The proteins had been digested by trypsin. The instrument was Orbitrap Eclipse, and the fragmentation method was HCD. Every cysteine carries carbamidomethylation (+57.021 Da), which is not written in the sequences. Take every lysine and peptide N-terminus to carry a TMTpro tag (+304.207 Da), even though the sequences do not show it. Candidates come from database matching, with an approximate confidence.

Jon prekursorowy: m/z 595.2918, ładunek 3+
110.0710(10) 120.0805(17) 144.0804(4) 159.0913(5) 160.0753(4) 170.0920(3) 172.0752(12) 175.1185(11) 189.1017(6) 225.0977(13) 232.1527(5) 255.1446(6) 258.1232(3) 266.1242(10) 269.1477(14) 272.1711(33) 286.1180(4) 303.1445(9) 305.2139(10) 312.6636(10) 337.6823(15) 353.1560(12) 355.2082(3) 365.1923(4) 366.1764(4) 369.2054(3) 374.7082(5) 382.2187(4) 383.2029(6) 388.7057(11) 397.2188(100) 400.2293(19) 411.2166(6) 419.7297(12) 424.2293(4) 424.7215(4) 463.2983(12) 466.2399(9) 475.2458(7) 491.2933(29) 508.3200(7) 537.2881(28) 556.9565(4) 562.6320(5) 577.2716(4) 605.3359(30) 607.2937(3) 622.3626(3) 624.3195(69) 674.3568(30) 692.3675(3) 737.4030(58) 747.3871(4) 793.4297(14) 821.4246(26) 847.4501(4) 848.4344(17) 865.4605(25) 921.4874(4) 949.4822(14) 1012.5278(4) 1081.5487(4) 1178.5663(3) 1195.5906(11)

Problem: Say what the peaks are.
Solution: y1 +R 175.1185, y2 +P 272.1711, y3 +Q 400.2293, y4 +H 537.2881, y4++ 269.1477, y5 +S 624.3195, y5++ 312.6636, y6 +L 737.4030, y6++ 369.2054, y7 +Q 865.4605, y8 +F 1012.5278, b1 +W 491.2933, b2 +N 605.3359, y2-NH3 255.1446, y3-H2O 382.2187, y3-NH3 383.2029, y5-NH3 607.2937, y7-H2O 847.4501, y7-NH3 848.4344, y7-H2O++ 424.2293, y7-NH3++ 424.7215, y9-H3PO4 1081.5487, y10-H3PO4 1195.5906, b3-H3PO4 674.3568, b4-H3PO4 821.4246, b5-H3PO4 949.4822, a1 463.2983, precursor-H3PO4+++ 562.6320, SH internal 225.0977, HQ internal 266.1242, SHQ internal 353.1560, QLSH internal 466.2399, H immonium 110.0710, F immonium 120.0805, W immonium 159.0913, tag ion 305.2139

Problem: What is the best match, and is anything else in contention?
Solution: WNS(ph)FQLSHQPR - 0.99